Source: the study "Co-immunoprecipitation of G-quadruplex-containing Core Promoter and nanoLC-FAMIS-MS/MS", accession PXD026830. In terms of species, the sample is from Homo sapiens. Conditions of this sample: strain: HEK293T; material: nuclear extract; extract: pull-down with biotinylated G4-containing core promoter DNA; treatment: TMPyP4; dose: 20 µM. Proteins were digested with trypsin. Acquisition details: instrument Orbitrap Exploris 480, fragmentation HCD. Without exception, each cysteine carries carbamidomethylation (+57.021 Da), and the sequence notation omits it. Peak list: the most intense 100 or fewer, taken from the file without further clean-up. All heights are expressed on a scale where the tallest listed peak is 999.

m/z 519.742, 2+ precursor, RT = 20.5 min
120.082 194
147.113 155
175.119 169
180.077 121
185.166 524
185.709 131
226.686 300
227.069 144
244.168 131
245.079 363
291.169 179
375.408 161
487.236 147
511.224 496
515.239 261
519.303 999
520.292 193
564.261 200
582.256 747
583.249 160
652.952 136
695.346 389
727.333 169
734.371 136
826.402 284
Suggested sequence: EDVLAGM(+31.99)SGK 90%
Modifications: dioxidation on M7; Formula: C41H71N11O18S; Monoisotopic mass: 1037.4699 Da; Explained intensity: 36%; Bonds covered: 6 of 9; From protein: DNA topoisomerase 2-beta (TOP2B, Q02880); Protein positions: 1205-1214; Precursor neutral mass: 1037.469 Da; Residues whose order the peaks leave open: E1-D2, G6-M7, S8-G9
Peak identities: y6 (582.256), y5 (511.224), y7 (695.346), b2 (245.079), y3 (291.169), y1 (147.113), b2-18 (227.069)